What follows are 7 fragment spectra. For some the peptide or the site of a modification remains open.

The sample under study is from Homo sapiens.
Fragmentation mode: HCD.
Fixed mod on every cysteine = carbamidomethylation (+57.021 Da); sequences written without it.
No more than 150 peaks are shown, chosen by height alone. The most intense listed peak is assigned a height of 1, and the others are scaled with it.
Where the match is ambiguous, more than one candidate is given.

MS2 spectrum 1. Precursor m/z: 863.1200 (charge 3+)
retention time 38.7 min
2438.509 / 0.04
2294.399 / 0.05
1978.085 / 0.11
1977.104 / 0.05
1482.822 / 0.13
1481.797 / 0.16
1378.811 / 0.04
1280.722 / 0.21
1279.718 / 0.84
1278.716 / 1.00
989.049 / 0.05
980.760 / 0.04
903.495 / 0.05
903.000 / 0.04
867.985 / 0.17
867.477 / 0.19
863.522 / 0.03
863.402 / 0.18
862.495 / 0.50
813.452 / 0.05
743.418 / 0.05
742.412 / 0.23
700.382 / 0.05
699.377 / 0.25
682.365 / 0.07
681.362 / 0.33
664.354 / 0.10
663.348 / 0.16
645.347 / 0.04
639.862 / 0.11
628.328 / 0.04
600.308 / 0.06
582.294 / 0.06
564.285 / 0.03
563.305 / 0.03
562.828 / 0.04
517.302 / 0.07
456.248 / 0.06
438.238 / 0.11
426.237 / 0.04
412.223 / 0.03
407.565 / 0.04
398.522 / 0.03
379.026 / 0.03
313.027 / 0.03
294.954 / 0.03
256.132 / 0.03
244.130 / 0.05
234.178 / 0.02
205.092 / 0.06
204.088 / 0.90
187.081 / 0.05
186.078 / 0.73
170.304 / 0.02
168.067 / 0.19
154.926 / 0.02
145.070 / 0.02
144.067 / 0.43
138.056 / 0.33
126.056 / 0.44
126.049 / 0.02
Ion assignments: 517.30 y5 | 645.35 y6 | 742.41 y7 | 813.45 y8 | 562.83 y11^2+ | 1278.72 y13 | 639.86 y13^2+ | 867.48 y18^2+ | 903.00 y19^2+ | 1977.10 y21 | 989.05 y21^2+ | 628.33 y6-NH3 | 244.13 TAA internal | 256.13 PAS internal | 456.25 PASTV internal | 743.42 y7 M+1 | 867.99 y18^2+ M+1 | 903.50 y19^2+ M+1 | 1279.72 y13 M+1 | 1280.72 y13 M+2
Suggested sequence: HN(+0.98)TTRTAAPASTVPGPTLAPQPSSVK
Confidence: 75%
Also possible: HNTTRTAAPASTVPGPTLAPQPSSVK picked at isotope +1 [15%]
Either deamidation, or the instrument picked a heavier isotope.
Protein match: Lysosome-associated membrane glycoprotein 3 (LAMP3, Q9UQV4) | Observed mass: 2586.338 Da

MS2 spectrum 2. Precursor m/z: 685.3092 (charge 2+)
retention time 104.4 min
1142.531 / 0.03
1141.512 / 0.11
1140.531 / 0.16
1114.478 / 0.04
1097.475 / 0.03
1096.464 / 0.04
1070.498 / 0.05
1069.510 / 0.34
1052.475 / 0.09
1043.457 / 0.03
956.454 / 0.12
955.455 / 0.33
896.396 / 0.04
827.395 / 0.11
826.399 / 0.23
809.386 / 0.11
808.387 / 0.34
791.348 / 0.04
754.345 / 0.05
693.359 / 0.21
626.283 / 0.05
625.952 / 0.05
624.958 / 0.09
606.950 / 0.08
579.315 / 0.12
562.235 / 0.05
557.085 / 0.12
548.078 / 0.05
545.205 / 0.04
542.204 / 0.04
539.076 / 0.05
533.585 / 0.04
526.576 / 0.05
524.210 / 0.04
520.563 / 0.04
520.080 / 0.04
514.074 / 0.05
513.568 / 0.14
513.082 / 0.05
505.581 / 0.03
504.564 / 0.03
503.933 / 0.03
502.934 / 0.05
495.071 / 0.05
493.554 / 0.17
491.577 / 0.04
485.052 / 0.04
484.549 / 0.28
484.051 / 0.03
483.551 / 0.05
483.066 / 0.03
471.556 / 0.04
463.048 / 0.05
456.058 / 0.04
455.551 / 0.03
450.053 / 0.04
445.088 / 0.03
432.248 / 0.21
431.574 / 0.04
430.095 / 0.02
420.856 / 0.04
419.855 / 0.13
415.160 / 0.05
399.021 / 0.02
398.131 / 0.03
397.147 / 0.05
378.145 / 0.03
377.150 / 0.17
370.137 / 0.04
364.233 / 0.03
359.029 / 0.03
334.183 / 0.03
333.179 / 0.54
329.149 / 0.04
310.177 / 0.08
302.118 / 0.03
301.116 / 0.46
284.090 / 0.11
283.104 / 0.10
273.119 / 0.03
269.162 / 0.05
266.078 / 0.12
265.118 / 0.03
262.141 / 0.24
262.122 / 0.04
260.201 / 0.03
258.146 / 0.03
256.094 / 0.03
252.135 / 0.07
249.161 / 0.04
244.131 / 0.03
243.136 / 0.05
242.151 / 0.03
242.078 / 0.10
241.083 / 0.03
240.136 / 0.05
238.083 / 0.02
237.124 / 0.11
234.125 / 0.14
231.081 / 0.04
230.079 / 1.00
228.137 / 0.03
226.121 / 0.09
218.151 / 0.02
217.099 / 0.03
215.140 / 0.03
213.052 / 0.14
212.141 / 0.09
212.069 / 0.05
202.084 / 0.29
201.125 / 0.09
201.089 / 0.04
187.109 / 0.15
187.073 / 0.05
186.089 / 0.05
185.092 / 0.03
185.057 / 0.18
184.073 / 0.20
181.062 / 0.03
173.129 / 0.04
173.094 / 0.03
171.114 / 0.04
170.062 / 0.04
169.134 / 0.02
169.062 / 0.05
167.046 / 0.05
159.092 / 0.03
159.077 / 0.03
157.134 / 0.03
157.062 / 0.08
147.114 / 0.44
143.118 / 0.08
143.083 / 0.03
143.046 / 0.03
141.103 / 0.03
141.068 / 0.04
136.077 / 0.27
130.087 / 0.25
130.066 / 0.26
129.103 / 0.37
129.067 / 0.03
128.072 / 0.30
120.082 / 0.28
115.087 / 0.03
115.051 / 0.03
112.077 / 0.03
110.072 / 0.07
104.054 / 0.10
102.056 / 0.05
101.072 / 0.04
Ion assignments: 147.11 y1 | 262.14 y2 | 333.18 y3 | 432.25 y4 | 579.32 y5 | 693.36 y6 | 808.39 y7 | 955.46 y8 | 1069.51 y9 | 1140.53 y10 | 230.08 b2 | 301.12 b3 | 415.16 b4 | 562.24 b5 | 129.10 y1-H2O | 130.09 y1-NH3 | 244.13 y2-H2O | 1052.48 y9-NH3 | 212.07 b2-H2O | 213.05 b2-NH3 | 283.10 b3-H2O | 284.09 b3-NH3 | 397.15 b4-H2O | 398.13 b4-NH3 | 545.21 b5-NH3 | 202.08 a2 | 273.12 a3 | 143.12 VA-CO internal | 159.08 DA-CO internal | 171.11 VA internal | 186.09 AN internal | 187.07 DA internal | 234.13 NF-CO internal | 262.12 NF internal | 377.15 NFD internal | 120.08 Imm-F | 231.08 b2 M+1 | 302.12 b3 M+1 | 334.18 y3 M+1 | 809.39 y7 M+1 | 956.45 y8 M+1
Suggested sequence: NDANFDNFVADK
Confidence: 99%
Also possible: none
Elemental formula: C59H84N16O22 | Intensity explained: 52% | Protein match: Protein disulfide-isomerase A4 (PDIA4, P13667) | Observed mass: 1368.604 Da | Order not fixed by the main ion series: N1-D2

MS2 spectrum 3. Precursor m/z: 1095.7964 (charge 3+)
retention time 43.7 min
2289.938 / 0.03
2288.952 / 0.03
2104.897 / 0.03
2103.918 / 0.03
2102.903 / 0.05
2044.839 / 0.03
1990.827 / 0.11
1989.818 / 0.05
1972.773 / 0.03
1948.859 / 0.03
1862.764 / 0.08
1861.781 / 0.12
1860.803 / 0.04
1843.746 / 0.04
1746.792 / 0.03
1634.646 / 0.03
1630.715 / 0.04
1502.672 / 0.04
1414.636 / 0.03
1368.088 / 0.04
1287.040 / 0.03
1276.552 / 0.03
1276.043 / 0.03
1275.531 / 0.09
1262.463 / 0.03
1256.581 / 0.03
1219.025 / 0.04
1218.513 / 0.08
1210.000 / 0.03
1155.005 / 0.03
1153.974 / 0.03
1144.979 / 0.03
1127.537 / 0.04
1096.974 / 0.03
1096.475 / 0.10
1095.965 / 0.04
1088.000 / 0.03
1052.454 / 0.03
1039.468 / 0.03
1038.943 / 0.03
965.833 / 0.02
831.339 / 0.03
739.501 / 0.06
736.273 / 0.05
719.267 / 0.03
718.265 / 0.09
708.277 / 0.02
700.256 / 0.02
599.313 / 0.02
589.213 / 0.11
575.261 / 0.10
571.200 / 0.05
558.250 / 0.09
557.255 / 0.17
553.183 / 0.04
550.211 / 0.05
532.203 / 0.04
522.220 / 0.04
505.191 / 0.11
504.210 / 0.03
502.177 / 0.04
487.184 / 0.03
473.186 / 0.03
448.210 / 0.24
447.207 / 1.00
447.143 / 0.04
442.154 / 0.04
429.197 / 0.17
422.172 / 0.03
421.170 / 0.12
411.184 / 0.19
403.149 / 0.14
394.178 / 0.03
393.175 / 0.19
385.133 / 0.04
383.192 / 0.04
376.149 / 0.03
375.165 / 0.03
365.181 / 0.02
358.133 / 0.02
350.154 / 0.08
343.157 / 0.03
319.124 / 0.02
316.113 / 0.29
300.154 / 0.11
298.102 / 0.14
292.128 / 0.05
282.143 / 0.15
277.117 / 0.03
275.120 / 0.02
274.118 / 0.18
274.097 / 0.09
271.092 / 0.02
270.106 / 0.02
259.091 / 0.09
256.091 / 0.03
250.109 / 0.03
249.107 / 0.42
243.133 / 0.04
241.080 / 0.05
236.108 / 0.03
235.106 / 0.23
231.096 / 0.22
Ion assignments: 249.11 y2 | 350.15 y3 | 447.21 y4 | 575.26 y5 | 1218.51 y21^2+ | 1368.09 y24^2+ | 235.11 b2 | 292.13 b3 | 421.17 b4 | 550.21 b5 | 736.27 b7 | 231.10 y2-H2O | 429.20 y4-H2O | 557.26 y5-H2O | 2288.95 y20-H2O | 1144.98 y20-H2O^2+ | 1210.00 y21-NH3^2+ | 274.12 b3-H2O | 532.20 b5-H2O | 718.27 b7-H2O | 393.18 a4 | 522.22 a5 | 708.28 a7 | 241.08 EE-H2O internal | 243.13 EI internal | 259.09 EE internal | 282.14 GEI-H2O internal | 298.10 GEE-H2O internal | 300.15 GEI internal | 316.11 GEE internal | 343.16 DNI internal | 473.19 IEDD internal | 236.11 b2 M+1 | 250.11 y2 M+1 | 275.12 b3-H2O M+1 | 394.18 a4 M+1 | 422.17 b4 M+1 | 448.21 y4 M+1 | 719.27 b7-H2O M+1 | 1219.03 y21^2+ M+1 | 2289.94 y20-H2O M+1
Suggested sequence: FSGEEGEIEDDESGTENREEKDNIQPTTE picked at isotope +1
Confidence: 90%
Also possible: none
Elemental formula: C132H202N36O62 | Intensity explained: 63% | Protein match: Thyroid hormone receptor-associated protein 3 (THRAP3, Q9Y2W1) | Observed mass: 3284.367 Da (M+1 peak) | Order not fixed by the main ion series: F1-S2, G6-E7, E9-I24, T28-E29

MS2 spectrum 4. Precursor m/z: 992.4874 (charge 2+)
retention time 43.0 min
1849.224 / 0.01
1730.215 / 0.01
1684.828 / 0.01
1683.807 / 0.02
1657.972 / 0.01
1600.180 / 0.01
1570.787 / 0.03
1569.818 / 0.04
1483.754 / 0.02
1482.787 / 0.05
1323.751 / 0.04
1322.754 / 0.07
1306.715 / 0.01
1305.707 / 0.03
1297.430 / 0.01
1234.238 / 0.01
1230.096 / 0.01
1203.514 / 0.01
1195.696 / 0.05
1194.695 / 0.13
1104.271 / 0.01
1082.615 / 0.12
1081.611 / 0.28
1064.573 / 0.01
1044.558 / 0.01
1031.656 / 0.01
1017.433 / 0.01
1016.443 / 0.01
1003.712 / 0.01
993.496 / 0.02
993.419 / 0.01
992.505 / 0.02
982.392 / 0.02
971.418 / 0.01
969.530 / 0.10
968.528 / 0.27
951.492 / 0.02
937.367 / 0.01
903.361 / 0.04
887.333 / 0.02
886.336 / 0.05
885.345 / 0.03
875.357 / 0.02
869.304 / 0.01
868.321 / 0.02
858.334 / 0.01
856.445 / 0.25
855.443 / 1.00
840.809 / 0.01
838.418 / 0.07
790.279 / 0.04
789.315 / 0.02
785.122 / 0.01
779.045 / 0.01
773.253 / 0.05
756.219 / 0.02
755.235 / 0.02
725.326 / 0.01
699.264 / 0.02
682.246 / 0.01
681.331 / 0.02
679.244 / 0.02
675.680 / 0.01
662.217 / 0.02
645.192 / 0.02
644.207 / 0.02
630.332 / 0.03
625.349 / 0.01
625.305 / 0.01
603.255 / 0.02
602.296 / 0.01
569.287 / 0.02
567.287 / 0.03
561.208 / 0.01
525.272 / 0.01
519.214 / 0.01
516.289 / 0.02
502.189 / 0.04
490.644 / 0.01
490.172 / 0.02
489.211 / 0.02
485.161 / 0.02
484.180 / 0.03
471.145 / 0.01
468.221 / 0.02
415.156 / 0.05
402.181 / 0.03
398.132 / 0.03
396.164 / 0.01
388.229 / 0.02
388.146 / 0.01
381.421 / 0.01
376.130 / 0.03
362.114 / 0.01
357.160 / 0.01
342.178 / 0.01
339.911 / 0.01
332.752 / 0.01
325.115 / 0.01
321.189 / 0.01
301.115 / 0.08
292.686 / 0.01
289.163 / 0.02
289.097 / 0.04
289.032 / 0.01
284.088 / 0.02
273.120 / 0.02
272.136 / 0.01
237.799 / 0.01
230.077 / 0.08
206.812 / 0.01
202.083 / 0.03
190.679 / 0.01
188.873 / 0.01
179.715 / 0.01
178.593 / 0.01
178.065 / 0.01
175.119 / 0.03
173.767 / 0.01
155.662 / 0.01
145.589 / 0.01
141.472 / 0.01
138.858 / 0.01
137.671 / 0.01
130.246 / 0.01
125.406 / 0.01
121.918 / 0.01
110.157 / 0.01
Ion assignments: 175.12 y1 | 289.16 y2 | 388.23 y3 | 516.29 y4 | 630.33 y5 | 855.44 y7 | 968.53 y8 | 1081.61 y9 | 1194.70 y10 | 1322.75 y11 | 1482.79 y12 | 1569.82 y13 | 230.08 b2 | 301.12 b3 | 415.16 b4 | 502.19 b5 | 662.22 b6 | 790.28 b7 | 903.36 b8 | 1016.44 b9 | 272.14 y2-NH3 | 838.42 y7-NH3 | 951.49 y8-NH3 | 284.09 b3-NH3 | 398.13 b4-NH3 | 484.18 b5-H2O | 485.16 b5-NH3 | 644.21 b6-H2O | 645.19 b6-NH3 | 773.25 b7-NH3 | 885.35 b8-H2O | 886.34 b8-NH3 | 202.08 a2 | 273.12 a3 | 289.10 CQ internal | 342.18 NQV internal | 362.11 NSC internal | 376.13 SCQ internal | 388.15 DANS internal | 402.18 CQI internal | 468.22 PQNQ internal | 489.21 SCQI internal | 490.17 NSCQ internal | 567.29 PQNQV internal | 681.33 PQNQVN internal | 856.45 y7 M+1 | 887.33 b8-NH3 M+1 | 969.53 y8 M+1 | 1082.62 y9 M+1 | 1195.70 y10 M+1 | 1323.75 y11 M+1
Suggested sequence: NDANSCQIIIPQNQVNR
Confidence: 99%
Also possible: none
Elemental formula: C80H134N28O29S | Intensity explained: 80% | Observed mass: 1982.960 Da | Order not fixed by the main ion series: N1-D2, P11-Q12

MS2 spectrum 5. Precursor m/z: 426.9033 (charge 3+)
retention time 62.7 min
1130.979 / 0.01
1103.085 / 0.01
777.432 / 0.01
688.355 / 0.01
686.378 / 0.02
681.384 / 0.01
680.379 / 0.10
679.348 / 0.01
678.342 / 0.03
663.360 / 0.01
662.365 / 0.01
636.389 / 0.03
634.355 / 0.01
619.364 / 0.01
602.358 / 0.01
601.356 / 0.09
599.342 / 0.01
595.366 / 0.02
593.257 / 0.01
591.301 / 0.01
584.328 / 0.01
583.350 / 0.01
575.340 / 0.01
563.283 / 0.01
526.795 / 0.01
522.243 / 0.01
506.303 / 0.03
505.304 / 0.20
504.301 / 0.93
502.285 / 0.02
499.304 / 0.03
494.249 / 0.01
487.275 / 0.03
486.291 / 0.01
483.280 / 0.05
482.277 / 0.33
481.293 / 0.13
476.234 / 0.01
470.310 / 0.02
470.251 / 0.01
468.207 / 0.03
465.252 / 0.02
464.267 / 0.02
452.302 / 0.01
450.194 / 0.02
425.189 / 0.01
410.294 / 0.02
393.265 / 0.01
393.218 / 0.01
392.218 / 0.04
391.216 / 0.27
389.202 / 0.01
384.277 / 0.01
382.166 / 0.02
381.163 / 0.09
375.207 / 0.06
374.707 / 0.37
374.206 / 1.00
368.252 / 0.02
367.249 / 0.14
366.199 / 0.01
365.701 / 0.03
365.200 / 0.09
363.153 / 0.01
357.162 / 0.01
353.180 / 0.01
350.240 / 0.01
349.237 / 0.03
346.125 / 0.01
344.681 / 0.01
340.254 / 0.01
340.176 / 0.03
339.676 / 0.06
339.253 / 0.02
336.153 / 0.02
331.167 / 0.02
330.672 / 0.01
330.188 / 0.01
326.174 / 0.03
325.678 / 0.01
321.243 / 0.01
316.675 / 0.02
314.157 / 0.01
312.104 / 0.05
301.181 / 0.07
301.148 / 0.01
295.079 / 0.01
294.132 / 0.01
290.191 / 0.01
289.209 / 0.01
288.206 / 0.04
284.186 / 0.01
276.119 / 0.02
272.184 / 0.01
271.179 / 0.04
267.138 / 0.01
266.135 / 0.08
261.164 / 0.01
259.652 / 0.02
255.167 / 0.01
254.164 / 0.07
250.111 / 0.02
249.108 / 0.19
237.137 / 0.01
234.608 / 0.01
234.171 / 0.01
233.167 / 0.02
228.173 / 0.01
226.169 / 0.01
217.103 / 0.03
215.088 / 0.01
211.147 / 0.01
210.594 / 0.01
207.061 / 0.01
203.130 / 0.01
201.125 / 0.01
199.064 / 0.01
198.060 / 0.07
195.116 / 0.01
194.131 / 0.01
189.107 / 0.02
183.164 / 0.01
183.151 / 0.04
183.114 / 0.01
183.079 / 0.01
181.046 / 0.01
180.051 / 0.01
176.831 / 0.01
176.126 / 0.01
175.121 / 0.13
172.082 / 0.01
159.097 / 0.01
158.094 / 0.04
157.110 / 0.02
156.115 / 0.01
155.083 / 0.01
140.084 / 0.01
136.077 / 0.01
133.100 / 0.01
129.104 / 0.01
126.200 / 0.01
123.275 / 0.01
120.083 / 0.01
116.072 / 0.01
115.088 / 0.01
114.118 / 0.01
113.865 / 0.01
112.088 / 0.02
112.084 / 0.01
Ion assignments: 175.12 y1 | 288.21 y2 | 301.15 b5^2+ | 157.11 y1-H2O | 158.09 y1-NH3 | 271.18 y2-NH3 | 504.30 y4-H2O | 112.09 Imm-R-NH3 | 159.10 y1-NH3 M+1 | 176.13 y1 M+1 | 272.18 y2-NH3 M+1 | 289.21 y2 M+1 | 505.30 y4-H2O M+1
Suggested sequence: RCNVARPHLR
Confidence: 60%
Also possible: none
Observed mass: 1277.688 Da

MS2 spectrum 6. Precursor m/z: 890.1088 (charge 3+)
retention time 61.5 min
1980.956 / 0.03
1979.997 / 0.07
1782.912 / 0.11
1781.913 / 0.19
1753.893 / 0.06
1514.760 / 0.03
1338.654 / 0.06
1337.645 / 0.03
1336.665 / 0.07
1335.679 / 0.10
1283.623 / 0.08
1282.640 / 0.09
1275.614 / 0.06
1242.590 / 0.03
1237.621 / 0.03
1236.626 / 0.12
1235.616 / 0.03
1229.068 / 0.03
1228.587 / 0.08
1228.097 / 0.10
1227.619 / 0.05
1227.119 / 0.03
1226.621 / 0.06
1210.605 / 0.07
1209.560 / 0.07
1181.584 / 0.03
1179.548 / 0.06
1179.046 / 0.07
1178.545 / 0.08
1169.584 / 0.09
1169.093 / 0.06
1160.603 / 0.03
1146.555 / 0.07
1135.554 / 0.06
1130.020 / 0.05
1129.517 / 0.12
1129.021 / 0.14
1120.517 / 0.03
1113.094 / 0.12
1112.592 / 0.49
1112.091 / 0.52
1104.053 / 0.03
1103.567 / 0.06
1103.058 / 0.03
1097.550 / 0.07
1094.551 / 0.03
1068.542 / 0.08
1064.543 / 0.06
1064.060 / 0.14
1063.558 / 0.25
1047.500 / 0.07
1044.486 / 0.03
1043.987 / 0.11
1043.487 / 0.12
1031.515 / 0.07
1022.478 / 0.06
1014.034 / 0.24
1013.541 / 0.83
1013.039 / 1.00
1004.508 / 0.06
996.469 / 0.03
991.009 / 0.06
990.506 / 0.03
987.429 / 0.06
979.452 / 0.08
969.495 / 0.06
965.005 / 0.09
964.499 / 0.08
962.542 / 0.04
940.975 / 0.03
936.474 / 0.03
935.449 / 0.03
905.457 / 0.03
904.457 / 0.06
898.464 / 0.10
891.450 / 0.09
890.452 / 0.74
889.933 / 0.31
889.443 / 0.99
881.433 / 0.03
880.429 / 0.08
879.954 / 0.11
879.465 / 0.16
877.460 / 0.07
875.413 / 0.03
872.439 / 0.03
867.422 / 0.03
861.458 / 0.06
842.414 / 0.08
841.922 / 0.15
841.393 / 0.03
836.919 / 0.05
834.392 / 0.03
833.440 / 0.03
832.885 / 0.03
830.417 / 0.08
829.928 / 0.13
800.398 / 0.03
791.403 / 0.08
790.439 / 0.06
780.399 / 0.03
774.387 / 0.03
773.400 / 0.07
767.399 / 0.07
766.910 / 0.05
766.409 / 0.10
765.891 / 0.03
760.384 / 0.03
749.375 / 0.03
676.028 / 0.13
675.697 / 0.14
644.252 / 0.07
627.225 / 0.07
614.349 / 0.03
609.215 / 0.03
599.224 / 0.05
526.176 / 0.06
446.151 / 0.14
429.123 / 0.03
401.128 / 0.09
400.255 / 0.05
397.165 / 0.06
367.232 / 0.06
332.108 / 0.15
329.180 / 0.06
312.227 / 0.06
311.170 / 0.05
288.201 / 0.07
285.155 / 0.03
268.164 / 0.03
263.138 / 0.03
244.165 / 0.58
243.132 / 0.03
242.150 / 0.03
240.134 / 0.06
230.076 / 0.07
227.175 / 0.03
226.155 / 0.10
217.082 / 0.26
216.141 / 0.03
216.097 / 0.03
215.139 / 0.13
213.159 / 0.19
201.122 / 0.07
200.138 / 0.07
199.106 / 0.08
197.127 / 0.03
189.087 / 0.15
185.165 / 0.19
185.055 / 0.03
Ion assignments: 244.17 y2 | 400.26 y4 | 790.44 y7 | 1275.61 y12 | 829.93 y15^2+ | 879.47 y16^2+ | 1013.04 y19^2+ | 1112.09 y21^2+ | 1226.62 y23^2+ | 217.08 b2 | 332.11 b3 | 446.15 b4 | 644.25 b6 | 226.16 y2-H2O | 1103.57 y21-NH3^2+ | 1160.60 y22-NH3^2+ | 1282.64 y24-NH3^2+ | 429.12 b4-NH3 | 526.18 b5-NH3 | 627.23 b6-NH3 | 189.09 a2 | 185.17 IV-CO internal | 197.13 VP internal | 199.11 PT internal | 213.16 IV internal | 230.08 DN internal | 263.14 VY internal | 268.16 PGI internal | 285.16 QGV internal | 367.23 PGIV internal | 1013.54 y19^2+ M+1 | 1014.03 y19^2+ M+2 | 1112.59 y21^2+ M+1 | 1113.09 y21^2+ M+2 | 1227.12 y23^2+ M+1 | 1227.62 y23^2+ M+2
Suggested sequence: SEDNPTPGIVINRPN(+0.98)GTDVYQGVPK
Confidence: 95%
Also possible: none
Elemental formula: C115H182N32O41 | Intensity explained: 41% | Protein match: Legumain (LGMN, Q99538) | Observed mass: 2667.305 Da | Order not fixed by the main ion series: S1-E2, P5-T6, P7-I9, I11-R13, P14-D18, V19-Q21, G22-V23, P24-K25

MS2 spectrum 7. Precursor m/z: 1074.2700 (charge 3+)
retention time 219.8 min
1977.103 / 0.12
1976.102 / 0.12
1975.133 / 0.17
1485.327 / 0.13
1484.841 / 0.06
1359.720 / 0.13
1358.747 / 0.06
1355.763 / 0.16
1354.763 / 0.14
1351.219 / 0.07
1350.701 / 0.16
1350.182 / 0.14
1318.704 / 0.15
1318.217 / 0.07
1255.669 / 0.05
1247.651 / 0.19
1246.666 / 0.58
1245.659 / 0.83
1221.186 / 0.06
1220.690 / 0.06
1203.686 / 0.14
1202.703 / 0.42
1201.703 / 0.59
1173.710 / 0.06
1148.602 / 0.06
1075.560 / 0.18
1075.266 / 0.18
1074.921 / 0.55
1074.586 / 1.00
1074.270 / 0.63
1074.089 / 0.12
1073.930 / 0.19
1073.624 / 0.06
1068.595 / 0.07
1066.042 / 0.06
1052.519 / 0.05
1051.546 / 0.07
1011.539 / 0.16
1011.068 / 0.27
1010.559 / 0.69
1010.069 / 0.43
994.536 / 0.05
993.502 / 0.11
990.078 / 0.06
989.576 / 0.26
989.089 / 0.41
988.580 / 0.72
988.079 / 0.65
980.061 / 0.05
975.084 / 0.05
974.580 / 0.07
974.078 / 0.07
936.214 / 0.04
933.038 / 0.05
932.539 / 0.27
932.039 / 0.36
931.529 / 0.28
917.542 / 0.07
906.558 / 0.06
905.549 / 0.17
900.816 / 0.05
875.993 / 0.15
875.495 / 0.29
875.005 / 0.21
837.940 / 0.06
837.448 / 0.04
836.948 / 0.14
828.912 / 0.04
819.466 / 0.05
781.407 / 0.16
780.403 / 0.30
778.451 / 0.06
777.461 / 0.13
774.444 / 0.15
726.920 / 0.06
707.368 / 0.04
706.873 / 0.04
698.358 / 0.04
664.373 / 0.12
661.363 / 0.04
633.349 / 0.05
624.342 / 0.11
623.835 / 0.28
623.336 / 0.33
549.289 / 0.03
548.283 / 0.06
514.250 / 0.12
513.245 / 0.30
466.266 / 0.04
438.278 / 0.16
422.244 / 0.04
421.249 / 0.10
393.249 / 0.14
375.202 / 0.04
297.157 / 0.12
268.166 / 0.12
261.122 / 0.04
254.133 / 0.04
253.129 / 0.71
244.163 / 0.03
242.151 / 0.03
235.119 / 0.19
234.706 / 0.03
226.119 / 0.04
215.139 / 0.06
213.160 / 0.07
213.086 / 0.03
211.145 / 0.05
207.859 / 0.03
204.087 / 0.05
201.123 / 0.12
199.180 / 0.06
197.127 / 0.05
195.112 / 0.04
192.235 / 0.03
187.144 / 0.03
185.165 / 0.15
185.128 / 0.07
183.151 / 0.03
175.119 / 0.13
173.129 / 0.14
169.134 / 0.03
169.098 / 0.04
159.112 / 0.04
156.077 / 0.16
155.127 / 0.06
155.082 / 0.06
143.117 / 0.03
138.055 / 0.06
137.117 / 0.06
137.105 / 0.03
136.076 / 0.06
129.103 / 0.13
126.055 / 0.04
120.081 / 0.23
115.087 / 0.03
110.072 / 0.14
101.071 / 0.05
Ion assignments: 156.08 y1 | 253.13 y2 | 513.25 y4 | 780.40 y7 | 994.54 y9 | 1051.55 y10 | 1148.60 y11 | 1245.66 y12 | 623.34 y12^2+ | 1358.75 y13 | 1010.07 y20^2+ | 438.28 b4 | 268.17 b5^2+ | 664.37 b6 | 777.46 b7 | 905.55 b8 | 1201.70 b11 | 726.92 b14^2+ | 875.01 b17^2+ | 931.53 b18^2+ | 1975.13 b19 | 988.08 b19^2+ | 1220.69 b24^2+ | 235.12 y2-H2O | 875.50 y17-H2O^2+ | 421.25 b4-NH3 | 1173.71 a11 | 155.08 PG internal | 169.10 PA internal | 185.13 AL internal | 187.14 LT-CO internal | 195.11 PP internal | 197.13 LT-H2O internal | 211.15 LP internal | 215.14 LT internal | 226.12 QP internal | 242.15 QI internal | 261.12 PY internal | 297.16 PAQ internal | 466.27 PPGLT internal | 548.28 PAQPPG internal | 101.07 Imm-Q | 110.07 Imm-H | 136.08 Imm-Y | 254.13 y2 M+1 | 514.25 y4 M+1 | 549.29 PAQPPG internal M+1 | 623.84 y12^2+ M+1 | 781.41 y7 M+1 | 875.99 y17-H2O^2+ M+1 | 906.56 b8 M+1 | 932.04 b18^2+ M+1 | 932.54 b18^2+ M+2 | 933.04 b18^2+ M+3 | 988.58 b19^2+ M+1 | 989.09 b19^2+ M+2 | 1202.70 b11 M+1 | 1221.19 b24^2+ M+1 | 1246.67 y12 M+1
Suggested sequence: RPALPEIKPAQPPGPAQILPPGLTPGLPYPH picked at isotope +1
Confidence: 90%
Also possible: none
Elemental formula: C152H239N39O38 | Intensity explained: 54% | Protein match: Serrate RNA effector molecule homolog (SRRT, Q9BXP5) | Observed mass: 3219.788 Da (M+1 peak) | Order not fixed by the main ion series: R1-L4, P9-Q11, P12-G14, P15-Q17, L23-T24, P25-L27, P28-Y29